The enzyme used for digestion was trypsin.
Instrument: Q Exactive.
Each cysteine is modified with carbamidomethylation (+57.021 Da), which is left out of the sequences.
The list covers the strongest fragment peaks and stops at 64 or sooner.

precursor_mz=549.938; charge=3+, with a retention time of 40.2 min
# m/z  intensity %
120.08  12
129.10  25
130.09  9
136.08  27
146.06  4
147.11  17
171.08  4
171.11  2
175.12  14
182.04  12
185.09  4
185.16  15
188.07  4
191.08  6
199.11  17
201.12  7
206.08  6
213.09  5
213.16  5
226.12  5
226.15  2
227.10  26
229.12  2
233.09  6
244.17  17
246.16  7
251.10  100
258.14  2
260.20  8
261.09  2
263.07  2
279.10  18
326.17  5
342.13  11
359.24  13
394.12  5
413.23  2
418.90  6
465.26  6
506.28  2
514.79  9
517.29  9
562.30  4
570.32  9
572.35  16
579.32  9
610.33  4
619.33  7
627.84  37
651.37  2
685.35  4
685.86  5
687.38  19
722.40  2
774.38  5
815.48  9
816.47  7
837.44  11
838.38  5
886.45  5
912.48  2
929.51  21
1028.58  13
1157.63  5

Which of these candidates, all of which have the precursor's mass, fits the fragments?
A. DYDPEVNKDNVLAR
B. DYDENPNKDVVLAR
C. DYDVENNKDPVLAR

Candidate A. Matched b and y ions stand at 16 for A, 7 for B and 7 for C.

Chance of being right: 99%
Annotation:
- 136.08: immonium Y
- 175.12: y1
- 185.09: internal-DP-CO
- 185.16: internal-VL-CO
- 199.11: internal-PE-CO
- 201.12: internal-EV-CO
- 213.09: internal-DP
- 213.16: internal-VL
- 227.10: internal-PE
- 229.12: internal-EV
- 246.16: y2
- 251.10: a2
- 261.09: b2-H2O
- 279.10: b2
- 326.17: internal-PEV
- 342.13: internal-DPE
- 359.24: y3
- 394.12: b3
- 418.90: y11 3+
- 465.26: y8 2+
- 506.28: y9-NH3 2+
- 514.79: y9 2+
- 570.32: y10-H2O 2+
- 572.35: y5
- 579.32: y10 2+
- 619.33: y11-NH3 2+
- 627.84: y11 2+
- 685.35: y12 2+
- 687.38: y6
- 815.48: y7
- 912.48: y8-NH3
- 929.51: y8
- 1028.58: y9
- 1157.63: y10